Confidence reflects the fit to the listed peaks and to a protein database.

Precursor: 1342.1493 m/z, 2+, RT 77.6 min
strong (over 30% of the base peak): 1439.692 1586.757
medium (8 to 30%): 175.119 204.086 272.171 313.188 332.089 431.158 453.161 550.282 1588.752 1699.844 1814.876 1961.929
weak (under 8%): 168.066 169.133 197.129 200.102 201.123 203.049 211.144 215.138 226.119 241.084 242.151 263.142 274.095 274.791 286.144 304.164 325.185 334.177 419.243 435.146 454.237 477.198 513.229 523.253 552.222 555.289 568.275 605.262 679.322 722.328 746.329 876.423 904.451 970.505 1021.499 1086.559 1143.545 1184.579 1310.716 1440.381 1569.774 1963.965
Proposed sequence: GIYSSDVFDIFPGTYQTLEMFPR
Chance of being right: 0.99
Mods: none | Elemental formula: C125H179N27O37S | Theoretical neutral mass: 2682.2676 Da | Intensity explained: 60% | Backbone bonds with an ion: 13 of 22 | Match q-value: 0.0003 | Observed mass: 2682.284 Da
Marked peaks: 175.119 y1; 197.129 TL-H2O internal; 215.138 TL internal; 272.171 y2; 334.177 b3; 419.243 y3; 453.161 YSSD internal; 477.198 DVFD internal; 523.253 FDIF internal; 550.282 y4; 605.262 b6-H2O; 679.322 y5; 722.328 b7; 876.423 y7-NH3; 1021.499 y8; 1184.579 y9; 1439.692 y12; 1586.757 y13; 1699.844 y14; 1814.876 y15; 1961.929 y16

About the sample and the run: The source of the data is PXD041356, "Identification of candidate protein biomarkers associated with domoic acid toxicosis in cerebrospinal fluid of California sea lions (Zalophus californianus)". Sample: Zalophus californianus. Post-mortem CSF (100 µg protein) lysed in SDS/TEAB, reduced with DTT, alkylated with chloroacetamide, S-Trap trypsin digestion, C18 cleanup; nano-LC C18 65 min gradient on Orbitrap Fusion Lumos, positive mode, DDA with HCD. Sample conditions: material: cerebrospinal fluid; setting: stranded animals in rehabilitation, collected post-mortem. The proteins were cleaved with trypsin. Instrument = Orbitrap Fusion Lumos.